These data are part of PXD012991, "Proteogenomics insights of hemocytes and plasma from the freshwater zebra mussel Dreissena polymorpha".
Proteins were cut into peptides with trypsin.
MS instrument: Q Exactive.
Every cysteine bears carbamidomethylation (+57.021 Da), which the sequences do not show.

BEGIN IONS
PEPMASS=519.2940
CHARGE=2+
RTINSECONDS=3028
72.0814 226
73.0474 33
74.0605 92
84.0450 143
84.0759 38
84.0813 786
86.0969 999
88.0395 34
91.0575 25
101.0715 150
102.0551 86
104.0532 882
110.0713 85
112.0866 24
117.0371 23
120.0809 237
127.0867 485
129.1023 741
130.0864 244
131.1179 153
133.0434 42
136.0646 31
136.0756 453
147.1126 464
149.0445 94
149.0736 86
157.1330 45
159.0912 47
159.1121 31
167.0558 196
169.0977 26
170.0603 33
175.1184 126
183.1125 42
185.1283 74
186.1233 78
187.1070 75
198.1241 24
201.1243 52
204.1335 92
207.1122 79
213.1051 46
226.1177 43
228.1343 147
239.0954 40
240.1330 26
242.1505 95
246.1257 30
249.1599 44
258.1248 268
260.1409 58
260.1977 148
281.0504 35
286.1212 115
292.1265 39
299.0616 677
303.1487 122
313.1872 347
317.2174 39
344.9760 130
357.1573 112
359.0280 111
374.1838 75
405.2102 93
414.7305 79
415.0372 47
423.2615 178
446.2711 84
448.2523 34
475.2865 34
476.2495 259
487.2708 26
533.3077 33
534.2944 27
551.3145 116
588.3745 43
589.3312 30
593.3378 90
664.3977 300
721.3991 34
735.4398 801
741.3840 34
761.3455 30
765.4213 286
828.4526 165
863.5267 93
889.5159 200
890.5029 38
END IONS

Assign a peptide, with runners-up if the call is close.
MK(carb)ALQYIK, probability 85%

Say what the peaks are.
[(147.1126, "y1 +K"), (260.1977, "y2 +I"), (423.2615, "y3 +Y"), (551.3145, "y4 +Q"), (664.3977, "y5 +L"), (735.4398, "y6 +A"), (303.1487, "b2 +MK(carb)"), (374.1838, "b3 +A"), (487.2708, "b4 +L"), (129.1023, "y1-18"), (130.0864, "y1-17"), (533.3077, "y4-18"), (534.2944, "y4-17"), (889.5159, "y7-17"), (286.1212, "b2-17"), (357.1573, "b3-17"), (313.1872, "ALQ internal"), (405.2102, "LQY internal"), (476.2495, "ALQY internal"), (84.0450, "Q-17 immonium"), (84.0813, "K-17 immonium"), (86.0969, "L/I immonium"), (101.0715, "Q immonium"), (104.0532, "M immonium"), (136.0756, "Y immonium")]

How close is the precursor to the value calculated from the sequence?
With a calculated m/z of 519.2942, the error comes to -0.5 ppm.

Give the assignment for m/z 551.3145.
The annotation at m/z 551.3145 is y4, which stands for the last 4 residues (QYIK), charge 1+.

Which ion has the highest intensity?
m/z 86.0969 represents L/I immonium, namely the immonium ion of leucine or isoleucine.